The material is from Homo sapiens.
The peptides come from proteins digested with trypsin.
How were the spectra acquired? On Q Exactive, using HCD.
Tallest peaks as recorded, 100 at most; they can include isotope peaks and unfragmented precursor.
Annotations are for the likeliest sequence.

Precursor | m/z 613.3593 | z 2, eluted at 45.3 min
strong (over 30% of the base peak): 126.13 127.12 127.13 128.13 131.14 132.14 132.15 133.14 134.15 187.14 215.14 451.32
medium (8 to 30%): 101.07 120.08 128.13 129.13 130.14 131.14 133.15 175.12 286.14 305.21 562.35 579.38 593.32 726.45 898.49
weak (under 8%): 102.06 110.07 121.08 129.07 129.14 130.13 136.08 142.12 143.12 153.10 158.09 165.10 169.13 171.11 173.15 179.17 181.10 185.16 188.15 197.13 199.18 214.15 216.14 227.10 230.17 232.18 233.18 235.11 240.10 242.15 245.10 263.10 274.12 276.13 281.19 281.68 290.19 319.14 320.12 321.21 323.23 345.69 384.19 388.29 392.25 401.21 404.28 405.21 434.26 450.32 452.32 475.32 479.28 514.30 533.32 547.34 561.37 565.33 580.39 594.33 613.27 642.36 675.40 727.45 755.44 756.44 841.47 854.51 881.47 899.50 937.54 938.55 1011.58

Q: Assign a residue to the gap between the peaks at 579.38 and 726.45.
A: A residue mass of 147.07, that of phenylalanine (F), matches the observed gap of 147.07.

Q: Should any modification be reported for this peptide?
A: Yes: a TMTpro tag on K8.

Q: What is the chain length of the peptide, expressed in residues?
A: Length: 8 residues.

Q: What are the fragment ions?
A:
| m/z | ion |
|---|---|
| 451.32 | y1 |
| 579.38 | y2 |
| 726.45 | y3 |
| 841.47 | y4 |
| 898.49 | y5 |
| 1011.58 | y6 |
| 215.14 | b2 |
| 561.37 | y2-H2O |
| 562.35 | y2-NH3 |
| 881.47 | y5-NH3 |
| 197.13 | b2-H2O |
| 187.14 | a2 |
| 143.12 | internal-IG-CO |
| 171.11 | internal-IG |
| 235.11 | internal-DF-CO |
| 263.10 | internal-DF |
| 276.13 | internal-FQ |
| 286.14 | internal-IGD |
| 320.12 | internal-GDF |
| 101.07 | imm. Q |
| 120.08 | imm. F |
| 305.21 | intact tag |
| 126.13 | tag reporter |
| 127.12 | tag reporter |
| 127.13 | tag reporter |
| 128.13 | tag reporter |
| 128.13 | tag reporter |
| 129.13 | tag reporter |
| 129.14 | tag reporter |
| 130.13 | tag reporter |
| 130.14 | tag reporter |
| 131.14 | tag reporter |
| 131.14 | tag reporter |
| 132.14 | tag reporter |
| 132.15 | tag reporter |
| 133.14 | tag reporter |
| 133.15 | tag reporter |
| 134.15 | tag reporter |
| 121.08 | imm. F iso1 |
| 188.15 | a2 iso1 |
| 216.14 | b2 iso1 |
| 452.32 | y1 iso1 |
| 580.39 | y2 iso1 |
| 727.45 | y3 iso1 |
| 899.50 | y5 iso1 |

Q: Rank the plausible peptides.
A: TIIGDFQK[+304.2071] - 0.99